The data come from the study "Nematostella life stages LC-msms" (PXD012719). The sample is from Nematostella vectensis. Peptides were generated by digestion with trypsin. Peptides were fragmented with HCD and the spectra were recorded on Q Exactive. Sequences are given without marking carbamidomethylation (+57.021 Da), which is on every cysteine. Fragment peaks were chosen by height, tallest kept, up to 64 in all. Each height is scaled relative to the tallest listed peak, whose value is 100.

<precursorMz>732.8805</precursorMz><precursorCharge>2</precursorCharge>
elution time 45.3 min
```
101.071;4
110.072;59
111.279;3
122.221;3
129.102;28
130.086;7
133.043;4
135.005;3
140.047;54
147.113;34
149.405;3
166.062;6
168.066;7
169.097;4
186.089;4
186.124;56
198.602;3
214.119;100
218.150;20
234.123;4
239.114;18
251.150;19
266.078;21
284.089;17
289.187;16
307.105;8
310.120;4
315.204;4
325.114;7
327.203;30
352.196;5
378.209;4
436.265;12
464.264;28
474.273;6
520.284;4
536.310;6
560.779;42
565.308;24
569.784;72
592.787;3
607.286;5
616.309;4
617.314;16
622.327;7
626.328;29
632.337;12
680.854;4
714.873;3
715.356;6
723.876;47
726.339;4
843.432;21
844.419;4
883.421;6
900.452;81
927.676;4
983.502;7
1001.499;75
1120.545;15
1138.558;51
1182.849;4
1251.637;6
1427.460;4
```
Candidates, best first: {"NVIHTGPNGTGQAAK": "99%"}
Modified residues: none
Elemental formula: C61H101N21O21
Calculated monoisotopic mass: 1463.7481 Da
Intensity explained: 81%
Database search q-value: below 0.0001
Organism: Nematostella vectensis
Residues whose order the peaks leave open: N1-V2, P7-N8, G9-Q12
Interpreted peaks:
  214.119 b2
  900.452 y10
  1001.499 y11
  569.784 y12++
  110.072 imm H
  186.124 a2
  1138.558 y12
  723.876 precursor-H2O++
  560.779 y12-H2O++
  147.113 y1
  327.203 b3
  626.328 y13++
  464.264 b4
  129.102 y1-H2O
  565.308 b5
  843.432 y9
  218.150 y2
  251.150 internal IH
  239.114 internal HT
  289.187 y3
  617.314 y13-H2O++
  1120.545 y12-H2O
  436.265 a4
  632.337 y7
  622.327 b6
  130.086 y1-NH3
  883.421 y10-NH3
  1251.637 y13
  352.196 internal IHT
  101.071 imm Q
  186.089 internal GQ